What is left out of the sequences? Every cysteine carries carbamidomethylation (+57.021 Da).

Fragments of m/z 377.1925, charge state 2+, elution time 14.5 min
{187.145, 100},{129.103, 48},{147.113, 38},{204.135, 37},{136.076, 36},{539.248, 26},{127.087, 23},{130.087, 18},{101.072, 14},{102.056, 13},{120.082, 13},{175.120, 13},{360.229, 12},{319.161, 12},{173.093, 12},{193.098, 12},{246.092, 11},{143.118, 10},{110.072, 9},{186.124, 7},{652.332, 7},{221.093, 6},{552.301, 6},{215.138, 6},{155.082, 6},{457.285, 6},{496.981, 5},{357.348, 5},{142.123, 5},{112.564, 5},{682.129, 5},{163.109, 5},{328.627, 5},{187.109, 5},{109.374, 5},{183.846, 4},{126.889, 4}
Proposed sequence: TLGYDGK
Conf.: 0.99
Runners-up: none
Modified residues: none
Formula: C33H52N8O12
Intensity explained: 64%
Labelled peaks:
{187.145, 100} = a2,{129.103, 48} = y1-H2O,{147.113, 38} = y1,{204.135, 37} = y2,{136.076, 36} = Y immonium,{539.248, 26} = y5,{127.087, 23} = unassigned,{130.087, 18} = y1-NH3,{101.072, 14} = unassigned,{102.056, 13} = unassigned,{120.082, 13} = unassigned,{175.120, 13} = unassigned,{360.229, 12} = unassigned,{319.161, 12} = y3,{173.093, 12} = unassigned,{193.098, 12} = int(GY-CO),{246.092, 11} = unassigned,{143.118, 10} = unassigned,{110.072, 9} = unassigned,{186.124, 7} = y2-H2O,{652.332, 7} = y6,{221.093, 6} = int(GY),{552.301, 6} = unassigned,{215.138, 6} = b2,{155.082, 6} = unassigned,{457.285, 6} = unassigned,{496.981, 5} = unassigned,{357.348, 5} = unassigned,{142.123, 5} = unassigned,{112.564, 5} = unassigned,{682.129, 5} = unassigned,{163.109, 5} = unassigned,{328.627, 5} = unassigned,{187.109, 5} = y2-NH3,{109.374, 5} = unassigned,{183.846, 4} = unassigned,{126.889, 4} = unassigned

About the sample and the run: Proteins were subjected to digestion with trypsin. Acquisition: HCD on Q Exactive HF.